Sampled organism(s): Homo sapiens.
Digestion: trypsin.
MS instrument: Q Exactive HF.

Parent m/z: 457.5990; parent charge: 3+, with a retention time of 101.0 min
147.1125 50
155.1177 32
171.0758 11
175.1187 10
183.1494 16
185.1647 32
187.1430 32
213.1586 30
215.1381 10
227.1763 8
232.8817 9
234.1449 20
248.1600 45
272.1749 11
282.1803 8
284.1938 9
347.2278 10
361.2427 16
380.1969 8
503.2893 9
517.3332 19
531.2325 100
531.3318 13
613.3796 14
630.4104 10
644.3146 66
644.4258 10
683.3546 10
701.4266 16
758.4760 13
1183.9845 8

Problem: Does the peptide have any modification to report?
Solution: Yes, the peptide carries carbamidomethylation on C1.

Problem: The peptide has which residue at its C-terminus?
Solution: K = lysine.

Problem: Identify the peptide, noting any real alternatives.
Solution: {"C[Carbamidomethyl]RVDLPLAVLSK": "99%"}

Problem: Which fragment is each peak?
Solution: 147.1125 y1, 185.1647 int. VL-CO, 213.1586 int. VL, 215.1381 y4-NH3^2+, 234.1449 y2, 282.1803 int. PLA, 284.1938 int. LAV, 347.2278 y3, 517.3332 y5, 531.2325 b4, 630.4104 y6, 644.3146 b5

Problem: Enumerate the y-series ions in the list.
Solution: y1, y2, y3, y5 and y6.

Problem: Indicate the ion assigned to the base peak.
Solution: Ion: b4. m/z: 531.2325. Corresponds to the first 4 residues (CRVD), charge 1+.

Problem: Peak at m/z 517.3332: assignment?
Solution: At m/z 517.3332 the ion is y5, which denotes the last 5 residues (AVLSK), charge 1+.

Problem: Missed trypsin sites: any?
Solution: Yes, 1: after R2.